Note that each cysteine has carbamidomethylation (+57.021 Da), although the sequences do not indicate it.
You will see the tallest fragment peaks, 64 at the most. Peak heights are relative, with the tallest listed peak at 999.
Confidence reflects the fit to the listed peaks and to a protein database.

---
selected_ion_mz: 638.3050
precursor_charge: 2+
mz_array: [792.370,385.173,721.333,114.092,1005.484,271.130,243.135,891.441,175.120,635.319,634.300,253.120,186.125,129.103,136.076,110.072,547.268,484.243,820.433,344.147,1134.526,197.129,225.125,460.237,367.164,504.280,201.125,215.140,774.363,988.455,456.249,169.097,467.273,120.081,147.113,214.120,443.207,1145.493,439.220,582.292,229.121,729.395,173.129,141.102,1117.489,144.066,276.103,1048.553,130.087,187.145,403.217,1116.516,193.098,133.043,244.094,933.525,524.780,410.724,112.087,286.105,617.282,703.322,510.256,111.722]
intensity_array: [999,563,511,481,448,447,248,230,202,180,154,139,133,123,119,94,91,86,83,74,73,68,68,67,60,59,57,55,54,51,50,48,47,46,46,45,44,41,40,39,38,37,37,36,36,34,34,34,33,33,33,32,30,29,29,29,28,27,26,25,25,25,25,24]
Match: [Acetyl]-VENVASSSGPMR
Confidence: more likely than not
Peak annotations:
imm R-NH3: 112.087
a1: 114.092
y1: 175.120
int. NV-CO: 186.125
int. NV: 214.120
a2: 243.135
int. EN: 244.094
b2-H2O: 253.120
b2: 271.130
b3-H2O: 367.164
b3: 385.173
y3: 403.217
y4-NH3: 443.207
a4: 456.249
y4: 460.237
b4: 484.243
y5: 547.268
y6: 634.300
y7-H2O: 703.322
y7: 721.333
y8-H2O: 774.363
y8: 792.370
y9: 891.441
y10-NH3: 988.455
y10: 1005.484
y11-H2O: 1116.516
y11-NH3: 1117.489
y11: 1134.526

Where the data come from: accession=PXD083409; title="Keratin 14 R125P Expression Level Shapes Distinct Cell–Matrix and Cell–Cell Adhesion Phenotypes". The sample was sourced from Homo sapiens. Sample details: material: integrin adhesion complexes from keratinocytes; time: 72 h culture; extract: DTBP-crosslinked integrin adhesion complex isolation, in-gel trypsin digestion. Digestion of the proteins employed trypsin. MS instrument: Q Exactive HF.